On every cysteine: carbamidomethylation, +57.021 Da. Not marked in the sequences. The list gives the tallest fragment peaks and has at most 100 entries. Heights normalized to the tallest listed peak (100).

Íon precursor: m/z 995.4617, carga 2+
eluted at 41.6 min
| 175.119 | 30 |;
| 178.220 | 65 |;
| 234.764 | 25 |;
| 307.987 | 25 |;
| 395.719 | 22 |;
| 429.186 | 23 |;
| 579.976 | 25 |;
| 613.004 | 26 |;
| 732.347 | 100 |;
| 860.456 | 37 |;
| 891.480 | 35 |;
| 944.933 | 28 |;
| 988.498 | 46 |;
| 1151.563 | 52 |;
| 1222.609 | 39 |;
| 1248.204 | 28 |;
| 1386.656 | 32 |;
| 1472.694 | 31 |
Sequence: TPGDFSYAYQKPEETTR (confident)
Elemental formula: C88H128N22O31
Precursor error: -1.4 ppm
Share of listed intensity explained: 54%
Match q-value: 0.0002
From protein: Microtubule-associated protein 1B (MAP1B, P46821)
Location: 1864-1880
Species: Homo sapiens
Measured neutral mass: 1988.909 Da
Labelled peaks: y1 at 175.119; y6 at 732.347; y7 at 860.456; y8 at 988.498; y9 at 1151.563; y10 at 1222.609; y12 at 1472.694; y16^2 at 944.933

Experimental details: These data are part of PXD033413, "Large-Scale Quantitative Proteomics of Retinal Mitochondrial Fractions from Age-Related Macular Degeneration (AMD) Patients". Taxonomy: Homo sapiens. Sample details: material: retinal pigment epithelium, organelle-enriched fraction; clinical group: early AMD (Minnesota Grading System stage 2). Digestion protease: trypsin. The peptides were measured on Orbitrap Fusion Lumos.